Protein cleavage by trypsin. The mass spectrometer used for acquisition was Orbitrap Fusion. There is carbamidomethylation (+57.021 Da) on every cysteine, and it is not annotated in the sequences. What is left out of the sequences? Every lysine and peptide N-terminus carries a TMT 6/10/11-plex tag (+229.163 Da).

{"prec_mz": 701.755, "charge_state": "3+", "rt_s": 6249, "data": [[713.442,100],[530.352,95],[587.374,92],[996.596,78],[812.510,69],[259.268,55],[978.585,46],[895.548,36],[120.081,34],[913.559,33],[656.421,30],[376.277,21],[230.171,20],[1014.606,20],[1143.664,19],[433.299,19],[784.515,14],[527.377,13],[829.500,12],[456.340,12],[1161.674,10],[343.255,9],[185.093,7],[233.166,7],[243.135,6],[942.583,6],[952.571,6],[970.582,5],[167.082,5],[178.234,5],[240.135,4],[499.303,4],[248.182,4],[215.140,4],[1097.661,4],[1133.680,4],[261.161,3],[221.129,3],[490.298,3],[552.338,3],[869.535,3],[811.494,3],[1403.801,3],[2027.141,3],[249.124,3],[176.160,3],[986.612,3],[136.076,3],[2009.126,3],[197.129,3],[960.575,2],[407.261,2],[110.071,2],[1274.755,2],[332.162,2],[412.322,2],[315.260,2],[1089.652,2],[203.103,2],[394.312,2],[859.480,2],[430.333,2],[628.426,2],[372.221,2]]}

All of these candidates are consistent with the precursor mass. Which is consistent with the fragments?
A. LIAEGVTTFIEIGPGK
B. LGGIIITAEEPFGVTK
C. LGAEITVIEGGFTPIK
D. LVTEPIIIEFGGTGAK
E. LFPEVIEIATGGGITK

A, peptide LIAEGVTTFIEIGPGK.

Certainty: 99%
Assigned peaks: 120.081 -> Imm-F, 185.093 -> internal TT-H2O, 203.103 -> internal TT, 215.140 -> internal IE-CO, 221.129 -> internal TF-CO, 230.171 -> cleaved tag, 233.166 -> internal FI-CO, 243.135 -> internal IE, 249.124 -> internal TF, 261.161 -> internal FI, 315.260 -> a1, 343.255 -> b1, 376.277 -> y1, 433.299 -> y2, 456.340 -> b2, 527.377 -> b3, 530.352 -> y3, 587.374 -> y4, 628.426 -> a4, 656.421 -> b4, 713.442 -> b5, 784.515 -> a6, 811.494 -> y6-H2O, 812.510 -> b6, 829.500 -> y6, 895.548 -> b7-H2O, 913.559 -> b7, 942.583 -> y7, 986.612 -> a8, 996.596 -> b8-H2O, 1014.606 -> b8, 1089.652 -> y8, 1133.680 -> a9, 1143.664 -> b9-H2O, 1161.674 -> b9, 1274.755 -> b10, 1403.801 -> b11